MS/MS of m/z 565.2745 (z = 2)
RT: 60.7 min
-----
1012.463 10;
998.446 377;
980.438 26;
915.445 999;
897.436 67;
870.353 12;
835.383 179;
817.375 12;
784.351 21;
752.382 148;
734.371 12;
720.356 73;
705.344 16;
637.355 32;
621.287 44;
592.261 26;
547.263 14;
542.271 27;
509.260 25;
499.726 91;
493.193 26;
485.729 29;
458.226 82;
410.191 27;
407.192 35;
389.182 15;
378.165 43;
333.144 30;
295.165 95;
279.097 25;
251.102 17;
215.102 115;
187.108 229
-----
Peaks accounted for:
| m/z | ion |
|---|---|
| 295.165 | y2 |
| 410.191 | y3 |
| 509.260 | y4 |
| 637.355 | y5 |
| 752.382 | y6 |
| 915.445 | y7 |
| 458.226 | y7^2+ |
| 215.102 | b2 |
| 378.165 | b3 |
| 493.193 | b4 |
| 621.287 | b5 |
| 720.356 | b6 |
| 835.383 | b7 |
| 998.446 | b8 |
| 499.726 | b8^2+ |
| 734.371 | y6-18 |
| 897.436 | y7-18 |
| 817.375 | b7-18 |
| 980.438 | b8-18 |
| 187.108 | a2 |
| 251.102 | YD-28 internal |
| 279.097 | YD internal |
| 407.192 | YDK internal |
First choice: DVYDKVDYL
Est. probability: 99%
Could also be: n/a
PTMs: none
Formula: C52H76N10O18
Theoretical neutral mass: 1128.5339 Da
Error: +0.5 ppm
Intensity explained: 93%
Bonds covered: 7 of 8
Source protein: Flotillin-2 (FLOT2, Q14254)

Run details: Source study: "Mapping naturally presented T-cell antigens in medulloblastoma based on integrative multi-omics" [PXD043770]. Sampled organism(s): Homo sapiens. Experimental condition: material: brain tumor tissue; clinical group: medulloblastoma; extract: HLA class I immunoprecipitation (W6/32). Enzyme: none (no digestion step). Data were collected with CID fragmentation on Orbitrap Fusion Lumos.